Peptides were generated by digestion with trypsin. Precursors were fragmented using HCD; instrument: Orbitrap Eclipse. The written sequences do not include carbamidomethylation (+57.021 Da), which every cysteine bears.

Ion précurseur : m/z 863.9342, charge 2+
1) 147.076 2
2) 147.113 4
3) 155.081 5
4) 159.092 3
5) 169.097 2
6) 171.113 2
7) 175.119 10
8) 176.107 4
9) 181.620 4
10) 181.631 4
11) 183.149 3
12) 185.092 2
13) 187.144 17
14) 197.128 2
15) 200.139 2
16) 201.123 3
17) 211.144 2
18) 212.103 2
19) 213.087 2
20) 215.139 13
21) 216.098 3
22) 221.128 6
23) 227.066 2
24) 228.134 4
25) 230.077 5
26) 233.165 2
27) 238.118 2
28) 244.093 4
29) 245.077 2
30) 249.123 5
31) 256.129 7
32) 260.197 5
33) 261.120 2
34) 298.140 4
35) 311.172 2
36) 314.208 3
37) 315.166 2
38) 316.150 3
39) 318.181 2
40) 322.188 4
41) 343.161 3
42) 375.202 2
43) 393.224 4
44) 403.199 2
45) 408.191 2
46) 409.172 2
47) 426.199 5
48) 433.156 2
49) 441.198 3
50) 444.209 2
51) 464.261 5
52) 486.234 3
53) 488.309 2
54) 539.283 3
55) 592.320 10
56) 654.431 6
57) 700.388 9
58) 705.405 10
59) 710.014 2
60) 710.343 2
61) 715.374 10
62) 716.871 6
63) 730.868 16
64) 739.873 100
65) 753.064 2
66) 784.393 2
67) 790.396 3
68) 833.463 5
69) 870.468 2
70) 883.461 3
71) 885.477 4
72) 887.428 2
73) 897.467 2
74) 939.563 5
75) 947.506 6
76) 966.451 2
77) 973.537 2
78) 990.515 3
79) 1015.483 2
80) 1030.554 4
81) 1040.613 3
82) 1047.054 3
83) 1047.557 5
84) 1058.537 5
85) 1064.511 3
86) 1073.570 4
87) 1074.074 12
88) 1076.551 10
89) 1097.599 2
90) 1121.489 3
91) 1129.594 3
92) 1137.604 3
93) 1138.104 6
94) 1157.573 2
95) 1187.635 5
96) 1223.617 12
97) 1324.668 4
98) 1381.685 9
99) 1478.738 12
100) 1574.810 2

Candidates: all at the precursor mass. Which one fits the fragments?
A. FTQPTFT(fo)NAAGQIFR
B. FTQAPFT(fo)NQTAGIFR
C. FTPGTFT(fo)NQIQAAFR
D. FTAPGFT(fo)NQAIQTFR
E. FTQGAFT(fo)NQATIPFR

Answer C: FTPGTFT(fo)NQIQAAFR. The b and y ion matches total 6 for A, 6 for B, 17 for C, 6 for D and 6 for E.

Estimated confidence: 90%
Annotation:
PG internal	155.08
y1	175.12
T(fo)N-CO internal	216.10
a2	221.13
TPG-H2O internal	238.12
T(fo)N internal	244.09
b2	249.12
TPG internal	256.13
a3	318.18
y2	322.19
a4	375.20
y3	393.22
b4	403.20
y4	464.26
b5-H2O	486.23
y5	592.32
y6	705.41
y13-H2O^2	730.87
y13^2	739.87
y14^2	790.40
y7	833.46
y8	947.51
y9-H2O	1058.54
y9	1076.55
y10	1223.62
y11	1324.67
y12	1381.69
y13	1478.74